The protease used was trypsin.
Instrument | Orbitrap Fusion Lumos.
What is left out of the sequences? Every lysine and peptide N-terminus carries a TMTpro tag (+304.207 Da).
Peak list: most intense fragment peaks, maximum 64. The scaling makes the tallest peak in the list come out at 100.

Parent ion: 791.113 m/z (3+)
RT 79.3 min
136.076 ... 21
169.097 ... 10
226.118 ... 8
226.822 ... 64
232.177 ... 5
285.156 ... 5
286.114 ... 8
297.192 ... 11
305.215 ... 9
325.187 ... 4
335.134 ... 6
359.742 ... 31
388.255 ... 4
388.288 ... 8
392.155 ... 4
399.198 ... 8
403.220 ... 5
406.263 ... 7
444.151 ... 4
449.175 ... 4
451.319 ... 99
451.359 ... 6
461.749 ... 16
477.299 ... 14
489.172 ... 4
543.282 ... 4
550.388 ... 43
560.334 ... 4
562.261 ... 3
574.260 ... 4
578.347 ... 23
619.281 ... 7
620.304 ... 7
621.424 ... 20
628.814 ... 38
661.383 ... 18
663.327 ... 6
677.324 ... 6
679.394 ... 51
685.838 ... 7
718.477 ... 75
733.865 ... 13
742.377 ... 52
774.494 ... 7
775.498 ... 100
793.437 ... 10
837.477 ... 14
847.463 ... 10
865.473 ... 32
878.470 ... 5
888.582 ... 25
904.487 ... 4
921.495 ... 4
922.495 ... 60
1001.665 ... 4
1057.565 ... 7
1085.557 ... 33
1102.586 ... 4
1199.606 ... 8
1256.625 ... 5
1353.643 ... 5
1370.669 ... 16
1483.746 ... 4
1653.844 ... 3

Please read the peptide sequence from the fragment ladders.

The uncharged mass of the precursor at m/z 791.113 (3+) is 2370.317 Da.

y series, C-terminal residue first, counted from water plus a proton (19.018):
y1 451.319: +432.301 = K(+304.21)
y2 550.388: +99.069 = V
y3 621.424: +71.036 = A
y4 718.477: +97.053 = P
y5 775.498: +57.021 = G
y6 888.582: +113.084 = L/I
y7 1001.665: +113.083 = L/I
Whole peptide (MH+) minus the last y ion: 1369.66 = an open gap

Here is the b series, read from the N-terminus and starting from a proton (1.007):
b1 406.263: +405.256 = T with the terminal +304.21
b2 477.299: +71.036 = A
b3 578.347: +101.048 = T
b4 679.394: +101.047 = T
b5 865.473: +186.079 = W
b6 922.495: +57.022 = G
b7 1085.557: +163.062 = Y
b8 1199.606: +114.049 = N
b9 1256.625: +57.019 = G
b10 1370.669: +114.044 = N
b11 1483.746: +113.077 = L/I
b13 1653.844: +170.098 = a gap that may be A + V, or G + L/I (this step gives no order)

The spectrum is assigned to TATTWGYNGNLLGPAVK, calculated mass 2370.319 Da. The masses do not tell L from I, so that choice is not read from the ladders.

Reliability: 0.99
Peak identities: 451.319: y1, 550.388: y2, 621.424: y3, 718.477: y4, 359.742: y4^2+, 775.498: y5, 388.255: y5^2+, 888.582: y6, 1001.665: y7, 406.263: b1, 477.299: b2, 578.347: b3, 679.394: b4, 865.473: b5, 922.495: b6, 1085.557: b7, 1199.606: b8, 1256.625: b9, 1370.669: b10, 1483.746: b11, 1653.844: b13, 560.334: b3-18, 661.383: b4-18, 847.463: b5-18, 904.487: b6-18, 1353.643: b10-17, 837.477: a5, 1057.565: a7, 169.097: internal PA, 226.118: internal GPA, 285.156: internal GNL, 286.114: internal NGN, 325.187: internal GPAV, 335.134: internal GYN, 392.155: internal GYNG, 399.198: internal NGNL, 449.175: internal YNGN, 136.076: imm(Y), 305.215: cleaved tag